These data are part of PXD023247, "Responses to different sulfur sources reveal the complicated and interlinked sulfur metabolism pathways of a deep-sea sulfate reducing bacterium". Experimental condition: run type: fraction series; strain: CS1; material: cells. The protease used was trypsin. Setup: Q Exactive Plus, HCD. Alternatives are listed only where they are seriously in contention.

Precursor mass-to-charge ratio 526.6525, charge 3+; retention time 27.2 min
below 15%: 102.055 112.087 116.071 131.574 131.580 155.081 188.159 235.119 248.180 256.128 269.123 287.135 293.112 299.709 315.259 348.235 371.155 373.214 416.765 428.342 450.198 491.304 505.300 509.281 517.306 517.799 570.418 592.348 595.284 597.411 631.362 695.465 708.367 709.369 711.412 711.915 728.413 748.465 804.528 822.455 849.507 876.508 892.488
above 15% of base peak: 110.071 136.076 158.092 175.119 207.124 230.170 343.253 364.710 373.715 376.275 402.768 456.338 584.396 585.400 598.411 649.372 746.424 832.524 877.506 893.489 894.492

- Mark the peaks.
  y1+ +K[TMT6plex] 376.275, y2+ +D 491.304, y3+ +T 592.348, y4+ +G 649.372, y5+ +P 746.424, y5++ 373.715, b1+ +[TMT6plex]-L 343.253, b2+ +L 456.338, b4+ +AA 598.411, b5+ +P 695.465, b6+ +H 832.524, b6++ 416.765, y4-H2O+ 631.362, y5-H2O+ 728.413, y5-H2O++ 364.710, a1+ 315.259, a2+ 428.342, a4+ 570.418, a6+ 804.528, PG internal 155.081, PH-CO internal 207.124, PH internal 235.119, PGT internal 256.128, PGTD internal 371.155, immonium H 110.071, cleaved tag 230.170

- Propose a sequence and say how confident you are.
  - [TMT6plex]-LLAAPHPGTDK[TMT6plex] (confidence 0.99)

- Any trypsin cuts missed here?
  The peptide contains none.

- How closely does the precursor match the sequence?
  The expected m/z is 526.6520, making the error +0.9 ppm.